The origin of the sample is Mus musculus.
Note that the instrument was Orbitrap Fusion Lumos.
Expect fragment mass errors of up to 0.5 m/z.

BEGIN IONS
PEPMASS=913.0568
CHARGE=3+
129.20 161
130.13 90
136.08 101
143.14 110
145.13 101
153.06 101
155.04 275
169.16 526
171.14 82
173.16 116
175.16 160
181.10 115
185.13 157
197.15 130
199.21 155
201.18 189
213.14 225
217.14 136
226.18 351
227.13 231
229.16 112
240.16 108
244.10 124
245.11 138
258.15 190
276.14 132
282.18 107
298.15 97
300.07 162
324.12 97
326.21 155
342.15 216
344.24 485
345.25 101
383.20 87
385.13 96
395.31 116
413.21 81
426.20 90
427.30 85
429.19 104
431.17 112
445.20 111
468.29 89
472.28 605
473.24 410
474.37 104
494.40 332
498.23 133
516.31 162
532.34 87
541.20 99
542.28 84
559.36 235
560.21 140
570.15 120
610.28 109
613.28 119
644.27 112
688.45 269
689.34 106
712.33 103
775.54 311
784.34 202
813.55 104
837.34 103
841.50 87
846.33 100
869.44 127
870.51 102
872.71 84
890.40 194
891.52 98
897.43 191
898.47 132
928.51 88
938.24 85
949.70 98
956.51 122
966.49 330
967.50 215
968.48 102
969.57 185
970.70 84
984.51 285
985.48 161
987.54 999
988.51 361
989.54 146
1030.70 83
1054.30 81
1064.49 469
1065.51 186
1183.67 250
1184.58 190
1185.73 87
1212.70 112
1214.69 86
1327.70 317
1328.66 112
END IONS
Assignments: 276.14 y_2 +EK | 472.28 y_4 +PV | 559.36 y_5 +S | 688.45 y_6 +E | 775.54 y_7 +S | 890.40 y_8 +D | 987.54 y_9 +P | 494.40 y_9²⁺ | 1183.67 y_11 +PV | 928.51 y_17²⁺ | 245.11 b_2 +DE | 644.27 b_5 +NER | 498.23 b_8²⁺ +AS[+79.9663]L | 129.20 y_1-H2O | 342.15 b_3-NH3 | 784.34 b_7-H3PO4 | 897.43 b_8-H3PO4 | 984.51 b_9-H3PO4 | 1064.49 b_9-H2O | 1327.70 b_12-H3PO4 | 217.14 a_2 | 689.34 y_6 iso1 | 891.52 y_8 iso1 | 898.47 b_8-H3PO4 iso1 | 985.48 b_9-H3PO4 iso1 | 988.51 y_9 iso1 | 1065.51 b_9-H2O iso1 | 1184.58 y_11 iso1 | 1328.66 b_12-H3PO4 iso1
Possible sequences:
1) DENERAS[+79.9663]LSPMDEPVPDSESPVEK: tentative, 60%
2) DENERASLS[+79.9663]PMDEPVPDSESPVEK: tentative, 40%
These differ only in where the modification sits.
Organism: Mus musculus | Neutral mass: 2736.149 Da